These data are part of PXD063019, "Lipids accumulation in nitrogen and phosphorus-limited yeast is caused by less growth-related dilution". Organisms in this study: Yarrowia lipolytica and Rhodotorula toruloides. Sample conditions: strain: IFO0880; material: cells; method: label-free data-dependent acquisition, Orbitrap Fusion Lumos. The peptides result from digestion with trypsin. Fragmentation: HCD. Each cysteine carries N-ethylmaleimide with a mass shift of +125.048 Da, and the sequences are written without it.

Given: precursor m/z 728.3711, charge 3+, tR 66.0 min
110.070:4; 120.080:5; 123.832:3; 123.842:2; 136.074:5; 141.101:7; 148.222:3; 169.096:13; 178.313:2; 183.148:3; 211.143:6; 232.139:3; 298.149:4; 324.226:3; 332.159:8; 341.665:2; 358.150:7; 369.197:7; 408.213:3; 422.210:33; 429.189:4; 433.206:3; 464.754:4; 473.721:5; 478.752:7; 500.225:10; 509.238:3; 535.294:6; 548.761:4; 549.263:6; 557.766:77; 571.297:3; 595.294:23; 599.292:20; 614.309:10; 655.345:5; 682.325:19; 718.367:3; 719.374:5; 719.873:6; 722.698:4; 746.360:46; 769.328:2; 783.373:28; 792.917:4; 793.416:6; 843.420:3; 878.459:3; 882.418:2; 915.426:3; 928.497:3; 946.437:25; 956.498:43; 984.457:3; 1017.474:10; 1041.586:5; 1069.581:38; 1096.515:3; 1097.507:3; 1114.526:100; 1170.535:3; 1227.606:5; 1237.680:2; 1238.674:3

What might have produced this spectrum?
YGHAAVFPLLPAYTSPEHGR
Probability: 0.99
Also possible: n/a

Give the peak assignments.
y10+ at 1114.53, y10++ at 557.77, b7+ at 746.36, b9+ at 956.50, b10+ at 1069.58, b8++ at 422.21, y7+ at 783.37, y8+ at 946.44, y5+ at 595.29, b6+ at 599.29, y6+ at 682.33, int(PA) at 169.10, y11++ at 614.31, y9+ at 1017.47, b5+ at 500.23, int(PAY) at 332.16, b9++ at 478.75, int(PA-CO) at 141.10, y3+ at 369.20, b3+ at 358.15, y13++ 13C at 719.87, y14++ 13C at 793.42, b10++ at 535.29, int(PL) at 211.14, y8++ at 473.72, Imm-Y at 136.07, Imm-F at 120.08, a10+ at 1041.59, y13++ at 719.37, y11+ at 1227.61, parent-NH3+++ at 722.70, b4+ at 429.19, y10-H2O++ at 548.76, Imm-H at 110.07, y14++ at 792.92, y5++ at 298.15, y10-NH3+ at 1097.51, a9+ at 928.50, a7+ at 718.37, y2+ at 232.14, int(PLL) at 324.23, int(PAYT) at 433.21, int(PL-CO) at 183.15, y10-H2O+ at 1096.52, b8+ at 843.42, a6+ at 571.30, b12+ 13C at 1238.67, y9++ at 509.24, b12+ at 1237.68, y6++ at 341.67

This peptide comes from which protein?
BY PROTMAP: gi|342319282|gb|EGU11231.1| Metallopeptidase MepB [Rhodotorula glutinis ATCC 204091] (FGENESH: predicted gene_1.795, A0A0K3C5I1, Rhodotorula toruloides), residues 491 to 510; number of other genes with the same peptide: 3.

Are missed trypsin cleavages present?
Zero.